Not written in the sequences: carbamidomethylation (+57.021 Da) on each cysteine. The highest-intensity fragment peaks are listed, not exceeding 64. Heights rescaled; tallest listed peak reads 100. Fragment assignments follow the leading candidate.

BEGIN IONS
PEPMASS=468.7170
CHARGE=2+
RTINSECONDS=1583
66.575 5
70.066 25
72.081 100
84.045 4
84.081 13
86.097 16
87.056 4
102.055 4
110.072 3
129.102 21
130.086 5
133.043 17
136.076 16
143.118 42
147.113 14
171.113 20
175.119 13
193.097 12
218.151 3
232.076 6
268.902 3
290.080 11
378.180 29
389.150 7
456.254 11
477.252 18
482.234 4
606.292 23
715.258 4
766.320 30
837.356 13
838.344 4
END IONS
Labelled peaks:
- y1 +K, 147.113
- y2 +A, 218.151
- y3 +C, 378.180
- y4 +V, 477.252
- y5 +E, 606.292
- y6 +C, 766.320
- y7 +A, 837.356
- b2 +VA, 171.113
- y1-18, 129.102
- y1-17, 130.086
- a2, 143.118
- internal-AC, 232.076
- internal-CE, 290.080
- internal-CEV, 389.150
- V immonium, 72.081
- E-18 immonium, 84.045
- K-17 immonium, 84.081
- E immonium, 102.055
- C(cam) immonium, 133.043
Ranked matches: {"VACEVCAK": "very high"}
PTMs: only the fixed ones | Formula: C37H65N11O13S2 | Precursor mass error: -1.1 ppm | Matched intensity: 76% | Bonds covered: 7 of 7 | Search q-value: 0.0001 | Species: Plasmodium berghei | Order not shown by the fragments: none

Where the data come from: Proteins were cut into peptides with trypsin. Instrument: Q Exactive Plus.